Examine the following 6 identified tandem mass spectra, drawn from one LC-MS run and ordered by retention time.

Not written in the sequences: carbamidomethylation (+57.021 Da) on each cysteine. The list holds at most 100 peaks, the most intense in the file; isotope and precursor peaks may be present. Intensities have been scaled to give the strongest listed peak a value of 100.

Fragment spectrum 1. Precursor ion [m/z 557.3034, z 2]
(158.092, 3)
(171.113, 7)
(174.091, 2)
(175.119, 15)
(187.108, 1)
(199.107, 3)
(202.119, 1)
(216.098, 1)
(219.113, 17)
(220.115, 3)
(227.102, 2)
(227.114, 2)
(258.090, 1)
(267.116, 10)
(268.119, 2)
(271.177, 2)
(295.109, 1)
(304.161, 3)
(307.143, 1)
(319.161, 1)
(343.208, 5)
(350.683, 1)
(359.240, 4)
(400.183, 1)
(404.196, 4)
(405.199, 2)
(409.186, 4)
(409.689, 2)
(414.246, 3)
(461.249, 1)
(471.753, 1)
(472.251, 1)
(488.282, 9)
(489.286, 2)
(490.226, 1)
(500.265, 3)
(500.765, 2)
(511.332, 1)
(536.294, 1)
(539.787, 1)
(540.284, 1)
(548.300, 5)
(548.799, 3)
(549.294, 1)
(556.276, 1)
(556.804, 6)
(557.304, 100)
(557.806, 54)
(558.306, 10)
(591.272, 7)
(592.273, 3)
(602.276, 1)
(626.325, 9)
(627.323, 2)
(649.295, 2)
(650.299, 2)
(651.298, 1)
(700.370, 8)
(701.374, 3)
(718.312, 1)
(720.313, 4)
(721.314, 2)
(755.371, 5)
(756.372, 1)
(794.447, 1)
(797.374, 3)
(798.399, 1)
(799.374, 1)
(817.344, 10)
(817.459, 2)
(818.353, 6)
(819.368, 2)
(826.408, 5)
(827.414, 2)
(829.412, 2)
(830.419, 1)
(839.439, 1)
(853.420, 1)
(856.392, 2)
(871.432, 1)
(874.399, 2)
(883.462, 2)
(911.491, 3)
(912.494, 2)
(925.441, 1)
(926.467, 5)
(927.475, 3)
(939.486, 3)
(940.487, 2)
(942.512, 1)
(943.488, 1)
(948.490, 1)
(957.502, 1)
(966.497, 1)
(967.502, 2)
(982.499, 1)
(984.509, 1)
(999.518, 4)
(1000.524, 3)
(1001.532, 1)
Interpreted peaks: 175.119: y1; 359.240: y3; 488.282: y4; 350.683: y6(2+); 943.488: y8; 171.113: b2; 414.246: b4; 626.325: b6; 755.371: b7; 826.408: b8; 939.486: b9; 158.092: y1-17; 271.177: y2-17; 839.439: y7-17; 926.467: y8-17; 911.491: a9; 548.300: precursor-18(2+); 557.304: precursor(2+); 343.208: VSR internal; 489.286: y4 isotope; 548.799: precursor-18(2+) isotope; 557.806: precursor(2+) isotope; 558.306: precursor(2+) 2nd isotope; 627.323: b6 isotope; 756.372: b7 isotope; 827.414: b8 isotope; 912.494: a9 isotope; 927.475: y8-17 isotope; 940.487: b9 isotope
Plausible peptides: {"AVSRPDEALR": 0.99}
Mass error: -1.4 ppm

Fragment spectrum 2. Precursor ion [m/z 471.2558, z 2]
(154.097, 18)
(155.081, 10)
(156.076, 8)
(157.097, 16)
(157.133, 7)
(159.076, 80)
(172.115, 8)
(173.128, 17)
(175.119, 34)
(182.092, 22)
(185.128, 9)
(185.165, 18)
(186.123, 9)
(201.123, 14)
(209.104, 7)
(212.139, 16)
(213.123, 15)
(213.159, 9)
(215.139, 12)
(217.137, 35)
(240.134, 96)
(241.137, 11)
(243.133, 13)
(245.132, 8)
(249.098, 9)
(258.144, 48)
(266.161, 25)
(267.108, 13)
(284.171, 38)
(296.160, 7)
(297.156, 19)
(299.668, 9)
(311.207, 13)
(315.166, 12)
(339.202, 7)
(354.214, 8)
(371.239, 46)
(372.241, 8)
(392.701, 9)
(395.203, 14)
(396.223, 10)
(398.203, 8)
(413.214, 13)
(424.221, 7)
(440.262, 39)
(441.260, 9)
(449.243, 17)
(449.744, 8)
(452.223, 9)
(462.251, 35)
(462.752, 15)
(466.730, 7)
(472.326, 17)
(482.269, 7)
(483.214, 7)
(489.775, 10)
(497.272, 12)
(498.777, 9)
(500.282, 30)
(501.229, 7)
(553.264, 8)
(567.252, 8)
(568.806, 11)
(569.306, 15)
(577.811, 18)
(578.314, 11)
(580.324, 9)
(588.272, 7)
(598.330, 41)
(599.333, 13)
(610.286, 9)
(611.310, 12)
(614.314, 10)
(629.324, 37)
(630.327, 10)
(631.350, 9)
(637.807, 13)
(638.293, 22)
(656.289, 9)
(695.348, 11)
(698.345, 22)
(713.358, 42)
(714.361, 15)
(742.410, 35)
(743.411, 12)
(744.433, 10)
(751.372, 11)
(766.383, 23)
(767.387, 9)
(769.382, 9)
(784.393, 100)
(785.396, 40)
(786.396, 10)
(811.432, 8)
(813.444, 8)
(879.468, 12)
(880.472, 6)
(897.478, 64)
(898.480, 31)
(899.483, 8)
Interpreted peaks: 175.119: y1; 371.239: y3; 500.282: y4; 629.324: y5; 315.166: y5(2+); 742.410: y6; 813.444: y7; 354.214: y3-17; 482.269: y4-18; 611.310: y5-18; 182.092: b2-18; 296.160: b3-17; 424.221: b4-18; 553.264: b5-18; 462.251: precursor-18(2+); 372.241: y3 isotope; 462.752: precursor-18(2+) isotope; 630.327: y5 isotope; 743.411: y6 isotope
Plausible peptides: {"QALEEPVR": 0.99}
Mass error: -0.8 ppm

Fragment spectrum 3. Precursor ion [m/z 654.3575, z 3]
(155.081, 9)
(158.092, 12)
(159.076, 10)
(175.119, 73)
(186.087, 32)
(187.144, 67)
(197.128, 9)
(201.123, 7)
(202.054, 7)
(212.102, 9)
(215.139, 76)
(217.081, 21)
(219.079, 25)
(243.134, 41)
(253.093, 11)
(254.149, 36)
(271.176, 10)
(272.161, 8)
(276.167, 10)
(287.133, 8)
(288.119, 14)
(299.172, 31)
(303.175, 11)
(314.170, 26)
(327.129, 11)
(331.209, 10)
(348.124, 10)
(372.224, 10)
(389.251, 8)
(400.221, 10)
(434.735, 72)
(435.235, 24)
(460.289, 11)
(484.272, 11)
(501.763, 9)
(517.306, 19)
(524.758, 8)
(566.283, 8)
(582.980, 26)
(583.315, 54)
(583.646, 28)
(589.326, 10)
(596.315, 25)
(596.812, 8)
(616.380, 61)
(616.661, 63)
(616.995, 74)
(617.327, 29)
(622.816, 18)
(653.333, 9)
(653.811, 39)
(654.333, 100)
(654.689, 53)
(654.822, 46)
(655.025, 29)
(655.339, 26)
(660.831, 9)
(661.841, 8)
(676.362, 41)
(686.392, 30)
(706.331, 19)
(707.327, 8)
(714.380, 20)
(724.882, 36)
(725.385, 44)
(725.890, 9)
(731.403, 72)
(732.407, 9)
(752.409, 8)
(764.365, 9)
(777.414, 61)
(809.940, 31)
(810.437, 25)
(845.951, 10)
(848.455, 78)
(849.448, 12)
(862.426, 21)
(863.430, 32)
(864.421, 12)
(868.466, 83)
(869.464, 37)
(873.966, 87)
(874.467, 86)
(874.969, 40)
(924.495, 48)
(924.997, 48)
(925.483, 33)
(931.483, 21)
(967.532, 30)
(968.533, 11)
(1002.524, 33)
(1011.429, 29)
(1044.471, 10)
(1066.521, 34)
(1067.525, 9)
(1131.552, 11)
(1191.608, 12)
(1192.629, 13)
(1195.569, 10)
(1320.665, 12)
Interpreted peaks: 175.119: y1; 276.167: y2; 389.251: y3; 517.306: y4; 616.380: y5; 731.403: y6; 868.466: y7; 434.735: y7(2+); 967.532: y8; 484.272: y8(2+); 1191.608: y10; 596.315: y10(2+); 1320.665: y11; 660.831: y11(2+); 724.882: y12(2+); 809.940: y14(2+); 873.966: y16(2+); 582.980: y16(3+); 924.495: y17(2+); 616.661: y17(3+); 215.139: b2; 272.161: b3; 400.221: b5; 158.092: y1-17; 372.224: y3-17; 714.380: y6-17; 197.128: b2-18; 254.149: b3-18; 187.144: a2; 159.076: TG internal; 186.087: GAG internal; 217.081: ES internal; 253.093: HD internal; 287.133: TGAG internal; 299.172: GAGL internal; 435.235: y7(2+) isotope; 583.315: y16(3+) isotope; 583.646: y16(3+) 2nd isotope; 596.812: y10(2+) isotope; 616.995: y17(3+) isotope; 617.327: y17(3+) 2nd isotope; 725.385: y12(2+) isotope; 725.890: y12(2+) 2nd isotope; 732.407: y6 isotope; 810.437: y14(2+) isotope; 869.464: y7 isotope; 874.467: y16(2+) isotope; 874.969: y16(2+) 2nd isotope; 924.997: y17(2+) isotope; 968.533: y8 isotope
Plausible peptides: {"ITGAGLKESHVHDVQITR": 0.99}
Mass error: +0.8 ppm
Apparently also in the isolation window: IEAM(+15.99)ATSEALTR, charge 2, m/z 654.83; its peaks: 243.134: b2; 314.170: b3; 460.289: y4; 589.326: y5; 676.362: y6; 777.414: y7; 1066.521: y10; 1195.569: y11

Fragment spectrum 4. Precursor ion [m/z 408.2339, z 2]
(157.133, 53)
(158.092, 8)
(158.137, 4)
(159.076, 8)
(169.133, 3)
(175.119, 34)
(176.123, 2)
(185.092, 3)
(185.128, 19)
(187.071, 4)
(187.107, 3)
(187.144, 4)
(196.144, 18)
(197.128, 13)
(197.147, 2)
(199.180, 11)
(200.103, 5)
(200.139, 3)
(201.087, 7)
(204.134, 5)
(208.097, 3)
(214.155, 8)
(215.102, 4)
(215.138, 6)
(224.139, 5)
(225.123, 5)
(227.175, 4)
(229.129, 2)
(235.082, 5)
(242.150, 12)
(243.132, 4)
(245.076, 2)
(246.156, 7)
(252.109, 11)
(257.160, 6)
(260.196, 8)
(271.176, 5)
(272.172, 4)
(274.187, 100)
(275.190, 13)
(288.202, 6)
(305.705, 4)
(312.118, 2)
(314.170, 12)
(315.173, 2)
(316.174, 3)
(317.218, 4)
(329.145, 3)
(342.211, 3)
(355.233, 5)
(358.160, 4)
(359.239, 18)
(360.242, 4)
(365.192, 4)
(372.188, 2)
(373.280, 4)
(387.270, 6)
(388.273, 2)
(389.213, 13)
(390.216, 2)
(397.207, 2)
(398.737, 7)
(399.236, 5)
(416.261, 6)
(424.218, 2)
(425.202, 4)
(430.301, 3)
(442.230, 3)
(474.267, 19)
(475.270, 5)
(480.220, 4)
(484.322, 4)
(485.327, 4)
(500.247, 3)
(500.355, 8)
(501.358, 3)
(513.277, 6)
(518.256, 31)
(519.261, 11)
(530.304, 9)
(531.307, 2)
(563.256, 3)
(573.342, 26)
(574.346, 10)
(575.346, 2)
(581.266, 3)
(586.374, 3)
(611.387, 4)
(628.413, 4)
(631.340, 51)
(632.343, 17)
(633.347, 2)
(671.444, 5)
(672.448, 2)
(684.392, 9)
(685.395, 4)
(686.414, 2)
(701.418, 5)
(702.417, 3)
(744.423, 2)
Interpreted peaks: 175.119: y1; 274.187: y2; 389.213: y3; 518.256: y4; 631.340: y5; 316.174: y5(2+); 744.423: y6; 185.128: b2; 158.092: y1-17; 257.160: y2-17; 372.188: y3-17; 500.247: y4-18; 157.133: a2; 187.107: DV-28 internal; 199.180: LI-28 internal; 215.102: DV internal; 215.138: IE-28 internal; 225.123: IE-18 internal; 227.175: LI internal; 243.132: IE internal; 245.076: ED internal; 358.160: IED internal; 158.137: a2 isotope; 176.123: y1 isotope; 275.190: y2 isotope; 390.216: y3 isotope; 519.261: y4 isotope; 632.343: y5 isotope; 633.347: y5 2nd isotope
Plausible peptides: {"ALIEDVR": 0.99}
Mass error: -2.0 ppm
Apparently also in the isolation window: AAGAILIGK, charge 2, m/z 407.26; its peaks: 200.103: b3; 204.134: y2; 317.218: y3; 430.301: y4; 671.444: y7

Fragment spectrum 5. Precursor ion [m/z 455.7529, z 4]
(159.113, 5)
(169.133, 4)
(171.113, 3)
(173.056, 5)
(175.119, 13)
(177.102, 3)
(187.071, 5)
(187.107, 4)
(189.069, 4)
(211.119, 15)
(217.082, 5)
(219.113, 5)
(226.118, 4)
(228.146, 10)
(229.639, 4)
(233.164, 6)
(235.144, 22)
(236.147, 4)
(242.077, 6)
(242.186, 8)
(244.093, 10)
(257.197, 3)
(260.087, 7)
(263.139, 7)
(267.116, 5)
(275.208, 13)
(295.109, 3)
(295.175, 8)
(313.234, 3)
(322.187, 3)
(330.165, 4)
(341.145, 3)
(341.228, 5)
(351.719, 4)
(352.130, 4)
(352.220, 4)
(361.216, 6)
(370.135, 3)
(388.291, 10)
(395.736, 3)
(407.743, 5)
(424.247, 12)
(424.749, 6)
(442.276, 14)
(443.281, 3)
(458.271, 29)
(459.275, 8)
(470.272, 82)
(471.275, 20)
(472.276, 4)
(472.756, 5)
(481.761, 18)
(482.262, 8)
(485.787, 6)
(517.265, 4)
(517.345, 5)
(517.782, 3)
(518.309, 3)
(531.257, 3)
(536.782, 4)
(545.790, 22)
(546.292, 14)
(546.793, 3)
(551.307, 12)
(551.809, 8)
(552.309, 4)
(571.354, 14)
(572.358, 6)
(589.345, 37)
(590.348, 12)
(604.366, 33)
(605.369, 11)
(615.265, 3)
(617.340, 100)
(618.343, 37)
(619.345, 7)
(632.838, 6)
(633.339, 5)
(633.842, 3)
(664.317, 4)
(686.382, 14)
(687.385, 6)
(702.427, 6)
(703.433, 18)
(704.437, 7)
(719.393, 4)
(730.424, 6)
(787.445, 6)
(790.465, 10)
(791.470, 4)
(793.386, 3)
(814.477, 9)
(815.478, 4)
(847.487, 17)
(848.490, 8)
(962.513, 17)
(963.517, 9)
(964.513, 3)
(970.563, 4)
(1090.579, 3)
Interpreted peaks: 275.208: y2; 388.291: y3; 604.366: y5; 703.433: y6; 790.465: y7; 395.736: y7(2+); 847.487: y8; 424.247: y8(2+); 962.513: y9; 481.761: y9(2+); 1090.579: y11; 545.790: y11(2+); 228.146: b2; 341.228: b3; 470.272: b4; 617.340: b5; 730.424: b6; 787.445: b7; 257.197: y2-18; 472.756: y9-18(2+); 536.782: y11-18(2+); 211.119: b2-17; 313.234: a3; 442.276: a4; 589.345: a5; 702.427: a6; 159.113: SV-28 internal; 171.113: IG internal; 173.056: DG internal; 187.071: AD internal; 187.107: SV internal; 217.082: SE internal; 242.077: DGS-18 internal; 242.186: LK internal; 244.093: GAD internal; 260.087: DGS internal; 330.165: SEL internal; 424.749: y8(2+) isotope; 443.281: a4 isotope; 471.275: b4 isotope; 472.276: b4 2nd isotope; 482.262: y9(2+) isotope; 546.292: y11(2+) isotope; 546.793: y11(2+) 2nd isotope; 590.348: a5 isotope; 605.369: y5 isotope; 618.343: b5 isotope; 619.345: b5 2nd isotope; 704.437: y6 isotope; 791.470: y7 isotope; 848.490: y8 isotope; 963.517: y9 isotope; 964.513: y9 2nd isotope
Plausible peptides: {"ARIEFIGADGSVSELKK": 0.99}
Mass error: -0.8 ppm
Apparently also in the isolation window: VYMGVKDIPSVR, charge 3, m/z 455.25; its peaks: 175.119: y1; 263.139: b2; 361.216: y3; 458.271: y4; 571.354: y5; 686.382: y6; 793.386: b7; 814.477: y7; 970.563: y9

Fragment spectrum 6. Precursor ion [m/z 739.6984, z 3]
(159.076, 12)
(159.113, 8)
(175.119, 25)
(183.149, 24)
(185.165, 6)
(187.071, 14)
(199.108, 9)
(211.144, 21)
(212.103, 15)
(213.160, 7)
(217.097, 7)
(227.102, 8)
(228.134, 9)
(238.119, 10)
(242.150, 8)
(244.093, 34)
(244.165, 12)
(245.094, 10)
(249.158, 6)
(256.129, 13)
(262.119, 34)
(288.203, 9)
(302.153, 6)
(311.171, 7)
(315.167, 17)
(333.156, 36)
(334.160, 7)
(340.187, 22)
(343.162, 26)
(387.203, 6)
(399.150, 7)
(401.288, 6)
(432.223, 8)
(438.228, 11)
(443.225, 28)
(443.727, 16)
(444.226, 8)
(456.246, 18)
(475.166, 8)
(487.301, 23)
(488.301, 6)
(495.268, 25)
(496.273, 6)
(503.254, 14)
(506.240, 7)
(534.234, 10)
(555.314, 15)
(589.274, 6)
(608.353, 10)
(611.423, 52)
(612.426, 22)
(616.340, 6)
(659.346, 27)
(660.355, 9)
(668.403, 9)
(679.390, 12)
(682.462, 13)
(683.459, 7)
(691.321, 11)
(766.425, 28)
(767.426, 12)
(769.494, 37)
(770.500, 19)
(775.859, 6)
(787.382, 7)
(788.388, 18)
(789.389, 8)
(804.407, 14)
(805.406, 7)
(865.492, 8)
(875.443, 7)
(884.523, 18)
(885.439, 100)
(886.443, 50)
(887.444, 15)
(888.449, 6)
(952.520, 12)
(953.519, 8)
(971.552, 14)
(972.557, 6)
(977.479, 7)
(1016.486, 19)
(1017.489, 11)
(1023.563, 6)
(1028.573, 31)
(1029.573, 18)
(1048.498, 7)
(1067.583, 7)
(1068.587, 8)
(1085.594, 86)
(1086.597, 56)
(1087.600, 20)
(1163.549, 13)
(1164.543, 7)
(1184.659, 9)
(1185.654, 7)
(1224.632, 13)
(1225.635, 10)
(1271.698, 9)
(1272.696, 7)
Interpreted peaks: 175.119: y1; 487.301: y5; 659.346: y7; 788.388: y8; 885.439: y9; 443.225: y9(2+); 1016.486: y10; 1163.549: y11; 187.071: b2; 244.093: b3; 343.162: b4; 456.246: b5; 555.314: b6; 668.403: b7; 159.076: a2; 315.167: a4; 228.134: AGV internal; 238.119: PGT-18 internal; 242.150: LAG internal; 256.129: PGT internal; 399.150: PEGD internal; 534.234: PGTMF internal; 245.094: b3 isotope; 443.727: y9(2+) isotope; 444.226: y9(2+) 2nd isotope; 488.301: y5 isotope; 660.355: y7 isotope; 789.389: y8 isotope; 886.443: y9 isotope; 887.444: y9 2nd isotope; 888.449: y9 3rd isotope; 1017.489: y10 isotope; 1164.543: y11 isotope
Plausible peptides: {"DAGVLVLPGTMFMPEGDLAGAR": 0.90}
Mass error: -10.6 ppm
Apparently also in the isolation window: FNAVMAGLAASVGGSDSAPLLLR, charge 3, m/z 739.73; its peaks: 262.119: b2; 288.203: y2; 333.156: b3; 401.288: y3; 432.223: b4; 611.423: y5; 682.462: y6; 691.321: b7; 769.494: y7; 804.407: b8; 875.443: b9; 884.523: y8; 971.552: y9; 1028.573: y10; 1085.594: y11; 1184.659: y12; 1271.698: y13

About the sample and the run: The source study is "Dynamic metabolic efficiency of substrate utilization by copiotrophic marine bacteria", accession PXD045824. The study covers Alteromonas macleodii and Ruegeria pomeroyi DSS-3. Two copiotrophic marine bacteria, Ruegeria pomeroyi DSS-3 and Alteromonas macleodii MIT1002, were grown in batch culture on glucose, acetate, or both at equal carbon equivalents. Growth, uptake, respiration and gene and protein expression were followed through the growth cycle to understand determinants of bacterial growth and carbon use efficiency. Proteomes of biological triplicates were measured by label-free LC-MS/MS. Sample details: strain: DSS-3; material: cells; medium: acetate. Digestion enzyme: trypsin. Analysis was carried out on Orbitrap Fusion.